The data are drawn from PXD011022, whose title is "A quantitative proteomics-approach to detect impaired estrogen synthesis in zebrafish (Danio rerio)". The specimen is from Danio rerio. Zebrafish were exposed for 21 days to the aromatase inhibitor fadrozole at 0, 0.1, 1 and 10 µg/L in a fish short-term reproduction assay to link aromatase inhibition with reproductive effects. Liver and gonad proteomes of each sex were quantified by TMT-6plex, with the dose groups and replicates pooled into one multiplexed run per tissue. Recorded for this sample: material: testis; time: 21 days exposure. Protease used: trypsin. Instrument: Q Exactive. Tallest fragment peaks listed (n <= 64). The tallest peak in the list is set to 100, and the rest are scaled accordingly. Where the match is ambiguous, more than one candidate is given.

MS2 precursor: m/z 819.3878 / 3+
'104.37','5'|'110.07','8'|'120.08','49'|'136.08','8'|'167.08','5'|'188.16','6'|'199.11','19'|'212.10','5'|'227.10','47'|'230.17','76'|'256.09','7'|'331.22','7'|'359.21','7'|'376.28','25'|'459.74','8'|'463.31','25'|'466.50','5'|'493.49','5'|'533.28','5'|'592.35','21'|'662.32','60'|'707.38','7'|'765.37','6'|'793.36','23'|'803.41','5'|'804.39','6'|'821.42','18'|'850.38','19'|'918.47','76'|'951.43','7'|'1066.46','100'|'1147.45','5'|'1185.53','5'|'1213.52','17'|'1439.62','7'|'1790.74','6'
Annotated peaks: 376.28 y1, 463.31 y2, 592.35 y3, 707.38 y4, 821.42 y5, 918.47 y6, 459.74 y6²⁺, 359.21 b1, 533.28 b3, 662.32 b4, 793.36 b5, 850.38 b6, 951.43 b7, 1066.46 b8, 1213.52 b9, 1439.62 b11, 803.41 y5-H2O, 804.39 y5-NH3, 331.22 a1, 765.37 a5, 1185.53 a9, 199.11 internal PE-CO, 212.10 internal PN, 227.10 internal PE, 120.08 F immonium, 230.17 whole tag
Interpretation: (+229.16)-ESSEMGTDFPEVPNDESK(+229.16) - very strong, 99%
PTMs: a TMT 6/10/11-plex tag on the N-terminus and a TMT 6/10/11-plex tag on K18; Calculated monoisotopic mass: 2455.1466 Da; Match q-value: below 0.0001; Species: Danio rerio; Measured neutral mass: 2455.142 Da